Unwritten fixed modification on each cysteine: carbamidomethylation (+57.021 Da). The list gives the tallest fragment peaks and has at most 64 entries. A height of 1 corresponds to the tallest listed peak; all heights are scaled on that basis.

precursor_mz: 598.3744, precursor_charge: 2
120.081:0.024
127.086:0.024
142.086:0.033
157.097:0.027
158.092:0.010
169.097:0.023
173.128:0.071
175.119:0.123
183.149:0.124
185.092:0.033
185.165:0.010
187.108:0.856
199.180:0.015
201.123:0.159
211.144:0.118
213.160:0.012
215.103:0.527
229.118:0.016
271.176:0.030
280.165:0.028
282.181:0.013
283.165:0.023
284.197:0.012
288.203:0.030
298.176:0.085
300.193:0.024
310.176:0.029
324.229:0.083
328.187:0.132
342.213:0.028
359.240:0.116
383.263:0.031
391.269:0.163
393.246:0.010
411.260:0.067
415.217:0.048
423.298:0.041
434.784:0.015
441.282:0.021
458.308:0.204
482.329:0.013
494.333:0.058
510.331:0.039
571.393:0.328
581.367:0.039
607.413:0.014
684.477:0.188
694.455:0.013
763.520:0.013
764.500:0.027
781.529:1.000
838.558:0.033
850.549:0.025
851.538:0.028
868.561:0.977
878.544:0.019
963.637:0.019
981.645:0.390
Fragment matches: {"y1 +R": 175.119, "y2 +I": 288.203, "y3 +A": 359.240, "y4 +V": 458.308, "y5 +L": 571.393, "y6 +L": 684.477, "y7 +P": 781.529, "y7(2+)": 391.269, "y8 +S": 868.561, "y8(2+)": 434.784, "y9 +I": 981.645, "b2 +DV": 215.103, "b3 +I": 328.187, "b4 +S": 415.217, "y1-NH3": 158.092, "y2-NH3": 271.176, "y3-NH3": 342.213, "y4-NH3": 441.282, "y7-NH3": 764.500, "y8-H2O": 850.549, "y8-NH3": 851.538, "y9-H2O": 963.637, "b3-H2O": 310.176, "a2": 187.108, "a3": 300.193, "internal SP-CO": 157.097, "internal IS-CO": 173.128, "internal PL-CO": 183.149, "internal SP": 185.092, "internal VI-CO": 185.165, "internal IS": 201.123, "internal PL": 211.144, "internal VI": 213.160, "internal ISP-H2O": 280.165, "internal LVA": 284.197, "internal ISP": 298.176, "internal PLL": 324.229, "internal ISPL": 411.260, "internal PLLV": 423.298, "internal PLLVA": 494.333, "internal PLLVAI": 607.413}
Proposed sequence: DVISPLLVAIR, probability 99%
Modifications: none; Theoretical neutral mass: 1194.7336 Da; Error: +0.5 ppm; Backbone bonds with an ion: 9 of 10; Order not shown by the fragments: D1-V2

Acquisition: The sample: run type: standard. Ion dissociation was performed by HCD. The peptides are synthetic standards.